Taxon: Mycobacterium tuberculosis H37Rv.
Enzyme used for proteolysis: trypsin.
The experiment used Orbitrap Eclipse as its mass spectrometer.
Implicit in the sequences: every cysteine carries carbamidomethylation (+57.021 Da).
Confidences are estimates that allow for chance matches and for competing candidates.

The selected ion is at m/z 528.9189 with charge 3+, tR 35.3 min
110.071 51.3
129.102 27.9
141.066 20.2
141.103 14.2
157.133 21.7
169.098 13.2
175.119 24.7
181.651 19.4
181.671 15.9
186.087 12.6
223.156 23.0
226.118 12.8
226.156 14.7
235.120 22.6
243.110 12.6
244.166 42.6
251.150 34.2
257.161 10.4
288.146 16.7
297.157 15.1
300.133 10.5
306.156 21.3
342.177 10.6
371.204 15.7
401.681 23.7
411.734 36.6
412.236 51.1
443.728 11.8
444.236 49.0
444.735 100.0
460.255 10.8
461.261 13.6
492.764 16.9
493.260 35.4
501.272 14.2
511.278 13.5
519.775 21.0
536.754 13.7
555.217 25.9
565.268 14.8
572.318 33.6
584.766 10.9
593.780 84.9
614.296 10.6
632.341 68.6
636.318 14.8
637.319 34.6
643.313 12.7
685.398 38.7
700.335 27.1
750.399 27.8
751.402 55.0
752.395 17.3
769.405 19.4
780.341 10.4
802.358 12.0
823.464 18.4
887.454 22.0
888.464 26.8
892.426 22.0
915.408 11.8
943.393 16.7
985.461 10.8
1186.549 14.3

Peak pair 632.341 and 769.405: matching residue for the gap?
The residue matching the gap of 137.064 is histidine (H), residue mass 137.059.

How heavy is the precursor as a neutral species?
Taking the proton mass 1.00728 off the m/z and then multiplying by 3 gives 1583.735 Da.

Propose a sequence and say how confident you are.
GGAGGVGGSSEHPQYPK
Certainty: 0.99

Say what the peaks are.
244.166 (y2); 632.341 (y5); 769.405 (y6); 536.754 (y9^2); 565.268 (y10^2); 1186.549 (y11); 593.780 (y11^2); 643.313 (y12^2); 700.335 (y14^2); 186.087 (b3); 243.110 (b4); 300.133 (b5); 129.102 (y1-H2O); 226.156 (y2-H2O); 110.071 (imm(H))

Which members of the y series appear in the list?
y2, y5, y6, y9, y10, y11, y12 and y14.